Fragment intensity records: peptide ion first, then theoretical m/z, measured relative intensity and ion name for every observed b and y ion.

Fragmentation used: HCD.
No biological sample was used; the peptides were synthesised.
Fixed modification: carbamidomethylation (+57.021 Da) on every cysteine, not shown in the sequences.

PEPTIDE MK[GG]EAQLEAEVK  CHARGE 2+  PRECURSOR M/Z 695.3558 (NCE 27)
(1016.526 100) <y9>;
(629.836 48) <y10++>;
(887.483 45) <y8>;
(374.186 30) <b2>;
(503.228 24) <b3>;
(246.181 19) <y2>;
(688.388 18) <y6>;
(816.446 17) <y7>;
(446.261 16) <y4>;
(575.304 14) <y5>;
(1144.530 14) <b9>;
(147.113 13) <y1>;
(944.451 9) <b7>;
(574.265 8) <b4>;
(702.324 8) <b5>;
(815.408 7) <b6>;
(1243.599 7) <b10>;
(1015.488 6) <b8>;
(1258.664 6) <y10>;
(375.224 5) <y3>;
(572.769 4) <b9++>;
(472.729 3) <b7++>;
(508.247 3) <b8++>

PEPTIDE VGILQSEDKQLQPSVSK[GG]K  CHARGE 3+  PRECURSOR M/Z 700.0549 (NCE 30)
(759.436 100) <y6>;
(380.222 26) <y6++>;
(794.420 26) <y13++>;
(270.181 21) <b3>;
(914.992 20) <y15++>;
(858.450 18) <y14++>;
(476.283 13) <y3>;
(662.383 11) <y5>;
(389.251 8) <y2>;
(887.495 7) <y7>;
(1211.663 7) <b11>;
(383.265 6) <b4>;
(1098.579 6) <b10>;
(750.904 5) <y12++>;
(970.520 5) <b9>;
(1000.045 5) <y17++>;
(147.113 4) <y1>;
(575.351 4) <y4>;
(686.383 4) <y11++>;
(842.425 4) <b8>;
(157.097 3) <b2>;
(511.324 3) <b5>;
(549.793 3) <b10++>;
(606.335 3) <b11++>;
(628.870 3) <y10++>;
(1128.637 3) <y9>;
(1339.722 3) <b12>;
(670.364 2) <b12++>

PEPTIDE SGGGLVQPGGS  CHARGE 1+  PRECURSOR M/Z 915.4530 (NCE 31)
(372.188 100) <b5>;
(317.146 88) <y4>;
(471.256 66) <b6>;
(599.315 39) <b7>;
(445.204 27) <y5>;
(202.082 22) <b3>;
(259.104 22) <b4>;
(696.367 8) <b8>;
(220.093 6) <y3>

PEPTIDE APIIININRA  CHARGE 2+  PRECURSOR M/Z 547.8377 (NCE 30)
(700.410 100) <y6>;
(813.494 77) <y7>;
(587.326 58) <y5>;
(282.181 55) <b3>;
(169.097 53) <b2>;
(512.319 42) <y9++>;
(926.578 35) <y8>;
(395.265 28) <b4>;
(360.199 12) <y3>;
(473.283 12) <y4>;
(508.349 6) <b5>;
(503.314 3) <b9++>;
(622.392 3) <b6>;
(246.156 2) <y2>;
(1023.631 2) <y9>

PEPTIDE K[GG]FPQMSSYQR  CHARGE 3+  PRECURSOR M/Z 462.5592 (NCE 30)
(640.305 100) <y5>;
(553.273 82) <y4>;
(615.325 44) <b4>;
(771.345 44) <y6>;
(390.214 39) <b2>;
(175.119 32) <y1>;
(466.241 32) <y3>;
(498.732 26) <y8++>;
(303.178 17) <y2>;
(746.365 6) <b5>;
(899.404 6) <y7>;
(244.137 4) <b3++>;
(417.202 4) <b6++>;
(487.266 4) <b3>;
(996.457 3) <y8>;
(233.624 2) <y3++>;
(308.166 2) <b4++>;
(320.656 2) <y5++>

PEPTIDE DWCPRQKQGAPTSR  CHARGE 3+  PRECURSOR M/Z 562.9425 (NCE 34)
(613.342 100) <y11++>;
(693.357 70) <y12++>;
(588.310 27) <y6>;
(460.251 26) <y4>;
(302.114 24) <b2>;
(716.369 9) <y7>;
(175.119 7) <y1>;
(230.629 7) <y4++>;
(550.259 6) <b8++>;
(462.144 5) <b3>;
(531.289 4) <y5>;
(564.815 4) <y10++>;
(971.452 4) <b7>;
(262.151 2) <y2>;
(363.199 2) <y3>;
(422.735 1) <y8++>;
(578.769 1) <b9++>

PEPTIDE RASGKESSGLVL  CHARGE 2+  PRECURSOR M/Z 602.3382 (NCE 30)
(536.791 100) <b11++>;
(487.257 88) <b10++>;
(973.506 27) <b10>;
(231.170 26) <y2>;
(629.337 22) <b6>;
(500.294 13) <b5>;
(132.102 12) <y1>;
(716.369 10) <b7>;
(430.715 9) <b9++>;
(860.422 8) <b9>;
(358.688 6) <b7++>;
(315.178 5) <b3>;
(803.401 5) <b8>;
(402.204 3) <b8++>

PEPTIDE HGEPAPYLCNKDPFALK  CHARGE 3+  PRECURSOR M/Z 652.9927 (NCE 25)
(691.812 100) <b12++>;
(575.355 83) <y5>;
(910.456 67) <y16++>;
(147.113 50) <y1>;
(324.130 50) <b3>;
(817.424 50) <y14++>;
(195.088 33) <b2>;
(492.220 33) <b5>;
(752.336 33) <b7>;
(865.420 33) <b8>;
(905.933 33) <b16++>;
(260.197 17) <y2>;
(295.140 17) <b6++>;
(733.379 17) <y12++>;
(849.391 17) <b15++>;
(1092.551 17) <y9>

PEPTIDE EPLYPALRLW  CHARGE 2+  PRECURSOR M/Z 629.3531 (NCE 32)
(755.456 100) <y6>;
(918.520 13) <y7>;
(378.232 11) <y6++>;
(658.404 8) <y5>;
(1031.604 6) <y8>;
(587.366 4) <y4>;
(340.187 3) <b3>;
(459.763 3) <y7++>;
(205.097 2) <y1>;
(227.103 2) <b2>;
(474.282 2) <y3>;
(503.250 2) <b4>

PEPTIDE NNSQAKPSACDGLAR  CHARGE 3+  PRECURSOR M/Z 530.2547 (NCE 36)
(946.441 100) <y9>;
(416.262 41) <y4>;
(531.289 23) <y5>;
(691.319 21) <y6>;
(473.724 20) <y9++>;
(229.093 16) <b2>;
(849.388 16) <y8>;
(762.356 11) <y7>;
(537.772 10) <y10++>;
(175.119 9) <y1>;
(246.156 6) <y2>;
(680.836 5) <y13++>;
(1074.536 5) <y10>;
(316.125 4) <b3>;
(346.163 4) <y6++>;
(1145.573 4) <y11>;
(359.240 3) <y3>;
(573.290 3) <y11++>;
(637.320 1) <y12++>

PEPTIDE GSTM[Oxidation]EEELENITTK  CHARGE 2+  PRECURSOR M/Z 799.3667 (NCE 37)
(349.208 100) <y3>;
(248.160 51) <y2>;
(576.335 40) <y5>;
(705.378 40) <y6>;
(147.113 38) <y1>;
(818.462 35) <y7>;
(947.504 34) <y8>;
(1076.547 34) <y9>;
(1205.590 25) <y10>;
(462.292 24) <y4>;
(246.108 12) <b3>;
(393.144 5) <b4>;
(145.061 4) <b2>;
(1352.625 4) <y11>;
(522.186 3) <b5>;
(651.229 2) <b6>;
(780.272 2) <b7>;
(893.356 2) <b8>

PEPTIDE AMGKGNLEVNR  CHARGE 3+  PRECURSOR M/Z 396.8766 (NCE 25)
(493.773 100) <y9++>;
(388.230 40) <y3>;
(559.293 40) <y10++>;
(801.421 30) <y7>;
(517.273 27) <y4>;
(289.162 10) <y2>;
(203.085 9) <b2>;
(465.262 9) <y8++>;
(672.350 8) <b7>;
(630.357 7) <y5>;
(175.119 5) <y1>;
(744.400 5) <y6>